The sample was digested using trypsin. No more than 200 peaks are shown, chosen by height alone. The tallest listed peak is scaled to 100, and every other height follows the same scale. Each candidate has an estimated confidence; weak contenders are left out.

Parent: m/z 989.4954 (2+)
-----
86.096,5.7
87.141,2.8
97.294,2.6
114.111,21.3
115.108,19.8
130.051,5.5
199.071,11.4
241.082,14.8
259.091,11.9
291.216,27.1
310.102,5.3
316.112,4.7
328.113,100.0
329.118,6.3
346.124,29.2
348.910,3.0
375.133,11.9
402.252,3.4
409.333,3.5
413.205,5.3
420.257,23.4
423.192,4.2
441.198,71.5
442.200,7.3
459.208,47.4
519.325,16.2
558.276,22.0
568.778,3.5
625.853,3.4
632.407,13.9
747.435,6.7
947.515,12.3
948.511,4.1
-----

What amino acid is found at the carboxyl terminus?
Lysine, symbol K.

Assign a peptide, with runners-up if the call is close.
[Acetyl]-SESLVVC[Carbamidomethyl]DVAEDLVEK[iTRAQ4plex]
ID confidence: confident

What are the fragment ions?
[(86.096, "imm. L/I"), (114.111, "tag reporter"), (115.108, "tag reporter"), (130.051, "b1"), (241.082, "b2-18"), (259.091, "b2"), (291.216, "y1"), (316.112, "internal AED"), (328.113, "b3-18"), (329.118, "b3-18 isotope"), (346.124, "b3"), (375.133, "internal VC[Carbamidomethyl]D"), (420.257, "y2"), (441.198, "b4-18"), (442.200, "b4-18 isotope"), (459.208, "b4"), (519.325, "y3"), (558.276, "b5"), (632.407, "y4"), (747.435, "y5"), (947.515, "y7"), (948.511, "y7 isotope")]

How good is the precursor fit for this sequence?
Taking 989.4940 as the calculated m/z, the error equals +1.4 ppm.